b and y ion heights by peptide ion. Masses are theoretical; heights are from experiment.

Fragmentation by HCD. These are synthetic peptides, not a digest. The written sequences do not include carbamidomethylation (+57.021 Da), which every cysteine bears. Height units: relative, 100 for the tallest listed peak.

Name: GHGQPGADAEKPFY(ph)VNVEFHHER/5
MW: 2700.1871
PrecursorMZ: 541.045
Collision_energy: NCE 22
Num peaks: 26
195.088 2 b2
239.114 4 b5++
267.625 22 b6++
289.643 3 y4++
303.143 25 b7++
360.657 5 b8++
363.178 2 y5++
380.168 16 b4
396.175 2 b9++
441.220 1 y3
477.220 4 b5
534.242 22 b6
551.912 2 y12+++
583.789 2 y9++
594.610 3 y13+++
605.279 7 b7
637.624 8 y14+++
661.303 29 y15+++
699.646 100 y16+++
720.306 3 b8
723.325 40 y17+++
725.348 3 y5
742.332 10 y18+++
768.319 1 b14++
827.364 11 y12++
854.390 1 y6

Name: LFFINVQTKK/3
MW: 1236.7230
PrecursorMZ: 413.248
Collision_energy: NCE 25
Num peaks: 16
147.113 5 y1
261.160 27 b2
275.208 3 y2
302.195 1 y5++
359.216 7 y6++
376.255 7 y3
408.228 4 b3
415.758 19 y7++
489.293 100 y8++
504.314 11 y4
562.827 58 y9++
603.382 10 y5
635.355 1 b5
717.425 53 y6
830.509 19 y7
977.578 2 y8

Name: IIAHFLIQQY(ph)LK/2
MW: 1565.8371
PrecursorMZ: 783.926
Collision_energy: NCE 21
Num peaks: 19
147.113 19 y1
227.175 8 b2
260.197 6 y2
435.271 28 b4
582.340 33 b5
631.285 9 y4
635.323 73 y9++
654.331 28 b10++
670.842 100 y10++
695.424 19 b6
727.384 7 y11++
759.344 9 y5
808.508 30 b7
872.428 25 y6
936.567 10 b8
985.512 31 y7
1132.580 38 y8
1307.655 9 b10
1340.676 9 y10

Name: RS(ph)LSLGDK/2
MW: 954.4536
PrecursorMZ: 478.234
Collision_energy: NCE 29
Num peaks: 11
147.113 100 y1
262.140 42 y2
319.161 56 y3
324.107 17 b2
432.245 21 y4
519.277 17 y5
524.223 19 b4
632.361 20 y6
637.307 5 b5
694.328 27 b6
809.355 55 b7

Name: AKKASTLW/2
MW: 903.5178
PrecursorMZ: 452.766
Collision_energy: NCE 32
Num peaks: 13
200.139 12 b2
205.097 100 y1
294.179 1 b6++
318.181 13 y2
328.234 6 b3
350.721 3 b7++
399.271 8 b4
417.248 3 y7++
486.303 6 b5
587.351 15 b6
700.435 47 b7
705.393 20 y6
833.488 3 y7